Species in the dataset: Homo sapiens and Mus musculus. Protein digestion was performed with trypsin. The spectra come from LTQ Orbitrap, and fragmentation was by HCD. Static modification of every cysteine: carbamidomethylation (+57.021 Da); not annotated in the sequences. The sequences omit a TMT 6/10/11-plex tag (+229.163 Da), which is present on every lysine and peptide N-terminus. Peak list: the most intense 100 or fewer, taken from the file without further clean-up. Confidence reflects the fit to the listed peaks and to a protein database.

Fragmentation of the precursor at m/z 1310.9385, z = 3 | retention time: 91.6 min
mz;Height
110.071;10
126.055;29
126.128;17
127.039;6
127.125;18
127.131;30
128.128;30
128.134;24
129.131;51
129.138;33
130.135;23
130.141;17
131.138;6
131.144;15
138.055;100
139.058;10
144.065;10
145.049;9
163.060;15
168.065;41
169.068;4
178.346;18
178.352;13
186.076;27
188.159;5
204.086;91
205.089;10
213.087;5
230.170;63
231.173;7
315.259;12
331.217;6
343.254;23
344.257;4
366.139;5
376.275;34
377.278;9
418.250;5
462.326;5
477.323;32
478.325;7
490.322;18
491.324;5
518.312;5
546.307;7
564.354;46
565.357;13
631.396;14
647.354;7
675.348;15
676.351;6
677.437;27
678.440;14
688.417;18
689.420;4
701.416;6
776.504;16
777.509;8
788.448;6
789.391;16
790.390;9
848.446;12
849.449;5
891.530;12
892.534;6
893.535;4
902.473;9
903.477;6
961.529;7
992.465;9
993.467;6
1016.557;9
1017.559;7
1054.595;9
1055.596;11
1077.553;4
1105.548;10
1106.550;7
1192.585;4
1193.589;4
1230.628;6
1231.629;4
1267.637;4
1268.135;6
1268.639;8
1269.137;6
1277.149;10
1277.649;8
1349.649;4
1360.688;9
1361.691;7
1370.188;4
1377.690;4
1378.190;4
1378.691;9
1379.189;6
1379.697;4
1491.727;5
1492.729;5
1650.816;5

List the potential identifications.
  LFPNSLDQTDMHGDSEYNIM(+15.99)FGPDICGPGTK, probability 0.90

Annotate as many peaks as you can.
mz,ion
376.275,y1
477.323,y2
631.396,y4
688.417,y5
848.446,y6
961.529,y7
1230.628,y10
1377.690,y11
343.254,b1
490.322,b2
701.416,b4
788.448,b5
1016.557,b7
1360.688,b10
1491.727,b11
315.259,a1
462.326,a2
110.071,Imm-H
230.170,tag ion
126.128,tag reporter
127.125,tag reporter
127.131,tag reporter
128.128,tag reporter
128.134,tag reporter
129.131,tag reporter
129.138,tag reporter
130.135,tag reporter
130.141,tag reporter
131.138,tag reporter
131.144,tag reporter
231.173,tag ion isotope
344.257,b1 isotope
377.278,y1 isotope
478.325,y2 isotope
491.324,b2 isotope
689.420,y5 isotope
849.449,y6 isotope
1017.559,b7 isotope
1231.629,y10 isotope
1361.691,b10 isotope
1492.729,b11 isotope